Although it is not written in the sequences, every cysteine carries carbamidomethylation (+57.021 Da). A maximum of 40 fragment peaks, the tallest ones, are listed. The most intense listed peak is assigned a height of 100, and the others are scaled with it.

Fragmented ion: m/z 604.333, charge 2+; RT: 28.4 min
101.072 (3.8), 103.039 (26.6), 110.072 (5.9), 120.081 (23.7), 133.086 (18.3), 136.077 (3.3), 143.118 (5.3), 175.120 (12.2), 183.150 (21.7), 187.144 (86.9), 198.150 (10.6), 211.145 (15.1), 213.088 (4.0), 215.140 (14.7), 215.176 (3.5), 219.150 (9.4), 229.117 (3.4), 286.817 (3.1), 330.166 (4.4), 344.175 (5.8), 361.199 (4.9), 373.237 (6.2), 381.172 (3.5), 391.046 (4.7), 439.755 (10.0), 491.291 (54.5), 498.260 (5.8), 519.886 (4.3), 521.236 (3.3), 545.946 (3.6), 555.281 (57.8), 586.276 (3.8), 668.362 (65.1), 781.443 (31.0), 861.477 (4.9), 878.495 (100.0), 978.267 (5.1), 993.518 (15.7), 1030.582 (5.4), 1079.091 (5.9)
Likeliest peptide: TLDPLIGHWR (confidence 99%)
Mods: none; Share of listed intensity explained: 69%; Backbone bonds with an ion: 8 of 9; Protein match: HAM1-like N-terminal domain-containing protein (ACA1_157970, L8H976); Protein positions: 421-430; Protein's organism: Acanthamoeba castellanii
Peaks accounted for: Imm-H at 110.072 | y1+ at 175.120 | PL-CO internal at 183.150 | a2+ at 187.144 | PL internal at 211.145 | DP internal at 213.088 | b2+ at 215.140 | LD internal at 229.117 | b3+ at 330.166 | y2-NH3+ at 344.175 | y2+ at 361.199 | y7++ at 439.755 | y3+ at 498.260 | y4+ at 555.281 | y5+ at 668.362 | y6+ at 781.443 | y7-NH3+ at 861.477 | y7+ at 878.495 | y8+ at 993.518

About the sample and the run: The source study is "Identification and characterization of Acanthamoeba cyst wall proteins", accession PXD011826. Sample organism: Acanthamoeba castellanii str. Neff. Sample details: strain: Neff; material: purified mature cyst walls. The sample was digested using trypsin.